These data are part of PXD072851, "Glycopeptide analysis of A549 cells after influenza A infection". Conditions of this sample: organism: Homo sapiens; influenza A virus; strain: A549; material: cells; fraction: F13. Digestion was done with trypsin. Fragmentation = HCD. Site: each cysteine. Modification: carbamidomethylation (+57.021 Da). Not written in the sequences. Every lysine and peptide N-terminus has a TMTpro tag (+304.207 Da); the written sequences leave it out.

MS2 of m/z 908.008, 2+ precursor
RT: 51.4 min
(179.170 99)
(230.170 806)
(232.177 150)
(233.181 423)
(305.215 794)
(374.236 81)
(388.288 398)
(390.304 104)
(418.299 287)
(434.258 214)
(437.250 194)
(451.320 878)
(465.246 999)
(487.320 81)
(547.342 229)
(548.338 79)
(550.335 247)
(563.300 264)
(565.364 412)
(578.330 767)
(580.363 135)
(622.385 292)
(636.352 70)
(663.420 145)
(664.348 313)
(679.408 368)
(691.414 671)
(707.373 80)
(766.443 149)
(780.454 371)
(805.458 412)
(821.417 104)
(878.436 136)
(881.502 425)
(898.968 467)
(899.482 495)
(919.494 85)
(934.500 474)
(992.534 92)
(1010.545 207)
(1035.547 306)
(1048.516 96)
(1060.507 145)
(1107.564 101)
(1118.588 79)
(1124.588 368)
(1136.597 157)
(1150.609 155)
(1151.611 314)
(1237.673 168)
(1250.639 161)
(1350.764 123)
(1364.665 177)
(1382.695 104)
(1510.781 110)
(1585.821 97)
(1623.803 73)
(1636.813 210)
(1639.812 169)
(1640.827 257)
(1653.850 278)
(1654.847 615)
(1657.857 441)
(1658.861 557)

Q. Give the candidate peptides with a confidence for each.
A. CLLNETTNNK
Confidence: fairly confident, 90%
Not ruled out: none in contention

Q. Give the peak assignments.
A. 305.215 tag ion, 437.250 a1, 451.320 y1, 465.246 b1, 548.338 y2-NH3, 550.335 a2, 565.364 y2, 578.330 b2, 663.420 a3, 679.408 y3, 691.414 b3, 780.454 y4, 805.458 b4, 881.502 y5, 899.482 precursor-NH3 2+, 934.500 b5, 992.534 y6-H2O, 1010.545 y6, 1035.547 b6, 1107.564 y7-NH3, 1118.588 b7-H2O, 1124.588 y7, 1136.597 b7, 1237.673 y8, 1250.639 b8, 1350.764 y9

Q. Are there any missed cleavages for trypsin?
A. It has none.

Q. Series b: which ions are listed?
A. b1, b2, b3, b4, b5, b6, b7 and b8.